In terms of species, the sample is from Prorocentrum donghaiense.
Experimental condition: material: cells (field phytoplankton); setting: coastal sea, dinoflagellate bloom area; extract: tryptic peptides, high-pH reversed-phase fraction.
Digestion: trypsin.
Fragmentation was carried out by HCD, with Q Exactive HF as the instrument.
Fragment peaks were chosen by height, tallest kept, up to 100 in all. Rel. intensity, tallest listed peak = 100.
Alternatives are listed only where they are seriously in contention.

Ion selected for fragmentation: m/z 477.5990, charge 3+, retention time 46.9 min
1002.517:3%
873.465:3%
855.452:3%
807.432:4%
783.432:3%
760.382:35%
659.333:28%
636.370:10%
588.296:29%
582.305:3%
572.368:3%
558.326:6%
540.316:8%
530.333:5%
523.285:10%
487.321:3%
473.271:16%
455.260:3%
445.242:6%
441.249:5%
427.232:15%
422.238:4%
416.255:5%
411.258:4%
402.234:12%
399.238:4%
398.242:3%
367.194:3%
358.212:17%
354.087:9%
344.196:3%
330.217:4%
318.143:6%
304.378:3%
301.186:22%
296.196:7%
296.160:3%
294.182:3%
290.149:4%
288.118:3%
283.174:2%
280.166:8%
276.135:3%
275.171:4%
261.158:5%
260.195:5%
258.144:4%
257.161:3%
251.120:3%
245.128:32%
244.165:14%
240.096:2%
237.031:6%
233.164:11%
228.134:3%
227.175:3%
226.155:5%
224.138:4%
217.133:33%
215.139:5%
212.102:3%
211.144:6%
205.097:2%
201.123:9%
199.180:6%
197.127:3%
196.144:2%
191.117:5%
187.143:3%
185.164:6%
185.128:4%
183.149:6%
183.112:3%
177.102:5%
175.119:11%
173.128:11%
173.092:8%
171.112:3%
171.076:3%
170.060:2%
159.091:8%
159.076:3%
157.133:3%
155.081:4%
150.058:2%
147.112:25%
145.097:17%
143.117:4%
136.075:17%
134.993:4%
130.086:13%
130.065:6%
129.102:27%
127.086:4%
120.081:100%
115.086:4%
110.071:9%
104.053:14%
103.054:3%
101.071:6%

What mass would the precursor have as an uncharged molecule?
Evaluating 3 × (m/z − 1.00728) gives 1429.775 Da.

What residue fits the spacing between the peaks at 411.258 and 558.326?
The gap equals 147.068 and corresponds to phenylalanine (F), which has a residue mass of 147.068.

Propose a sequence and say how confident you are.
ISLPFITADATGPK
Confidence: 0.99
Other candidates: n/a

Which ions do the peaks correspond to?
147.112 y1, 244.165 y2, 301.186 y3, 402.234 y4, 473.271 y5, 588.296 y6, 659.333 y7, 760.382 y8, 873.465 y9, 201.123 b2, 411.258 b4, 558.326 b5, 129.102 y1-H2O, 130.086 y1-NH3, 226.155 y2-H2O, 283.174 y3-H2O, 455.260 y5-H2O, 228.134 y5-H2O++, 855.452 y9-H2O, 1002.517 y10-H2O, 183.112 b2-H2O, 296.196 b3-H2O, 540.316 b5-H2O, 173.128 a2, 530.333 a5, 127.086 int GP-CO, 145.097 int TA-CO, 155.081 int GP, 159.076 int TG, 173.092 int TA, 183.149 int LP-CO, 187.143 int IT-CO, 197.127 int IT-H2O, 211.144 int LP, 215.139 int IT, 217.133 int PF-CO, 233.164 int FI-CO, 245.128 int PF, 261.158 int FI, 288.118 int TAD, 358.212 int LPF, 445.242 int SLPF, 120.081 Imm-F

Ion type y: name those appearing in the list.
y1, y2, y3, y4, y5, y6, y7, y8 and y9.

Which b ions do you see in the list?
b2, b4 and b5.